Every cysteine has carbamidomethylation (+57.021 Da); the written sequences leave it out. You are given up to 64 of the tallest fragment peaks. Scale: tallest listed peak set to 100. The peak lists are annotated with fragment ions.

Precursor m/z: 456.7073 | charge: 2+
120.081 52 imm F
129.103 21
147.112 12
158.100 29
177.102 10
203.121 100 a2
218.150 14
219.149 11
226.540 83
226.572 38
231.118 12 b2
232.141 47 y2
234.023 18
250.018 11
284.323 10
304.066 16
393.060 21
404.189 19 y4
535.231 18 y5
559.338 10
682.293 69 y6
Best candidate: MVFMGDGR (prob. 0.99)
Matched intensity: 51%
Bonds covered: 4 of 7
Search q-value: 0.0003
Protein match: Ornithine carbamoyltransferase (SAMN02745226_01553, A0A1M7T590)
Location: 158-165
Species: Fervidobacterium gondwanense
Observed mass: 911.400 Da
Order taken from the database: M1-V2, G5-D6, G7-R8

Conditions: The analysed material came from Fervidobacterium gondwanense DSM 13020. Conditions of this sample: strain: DSM 13020; genome: CP126501. The digestion used trypsin. Measured on Orbitrap Exploris 480.